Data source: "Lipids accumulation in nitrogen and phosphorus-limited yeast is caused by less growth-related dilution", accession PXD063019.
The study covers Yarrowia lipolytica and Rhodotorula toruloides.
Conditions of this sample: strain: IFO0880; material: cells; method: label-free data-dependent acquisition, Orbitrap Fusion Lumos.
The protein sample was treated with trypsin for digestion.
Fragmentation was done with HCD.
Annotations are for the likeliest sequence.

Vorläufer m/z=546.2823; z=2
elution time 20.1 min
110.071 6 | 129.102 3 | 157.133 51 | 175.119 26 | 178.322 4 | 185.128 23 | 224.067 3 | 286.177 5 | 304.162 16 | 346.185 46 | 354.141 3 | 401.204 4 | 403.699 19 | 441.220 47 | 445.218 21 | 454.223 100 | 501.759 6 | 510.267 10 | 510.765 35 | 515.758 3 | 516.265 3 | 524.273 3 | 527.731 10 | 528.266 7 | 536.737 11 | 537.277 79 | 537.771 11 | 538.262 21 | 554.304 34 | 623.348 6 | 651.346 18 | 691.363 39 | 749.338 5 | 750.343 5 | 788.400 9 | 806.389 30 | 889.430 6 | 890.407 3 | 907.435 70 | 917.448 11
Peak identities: imm. H (110.071), a_2 (157.133), y_1 (175.119), b_2 (185.128), b_3 (286.177), y_2 (304.162), y_5 2+ (346.185), int TDH (354.141), b_4 (401.204), y_6 2+ (403.699), y_3 (441.220), y_7-H2O 2+ (445.218), y_7 2+ (454.223), y_8-H2O 2+ (501.759), a_5 (510.267), y_8 2+ (510.765), precursor-H2O 2+ (537.277), precursor-NH3 2+ (537.771), b_5 (538.262), y_4 (554.304), a_6 (623.348), b_6 (651.346), y_5 (691.363), b_7 (788.400), y_6 (806.389), y_7-H2O (889.430), y_7-NH3 (890.407), y_7 (907.435), b_8 (917.448)
Sequence: ALTDHIHER
How sure: 0.99
Alternatives: none
Modified residues: none
Formula: C46H74N16O15
Calculated monoisotopic mass: 1090.5520 Da
Mass error: -1.7 ppm
Matched intensity: 93%
Observed mass: 1090.550 Da
Peptide ends: one end was not made by the enzyme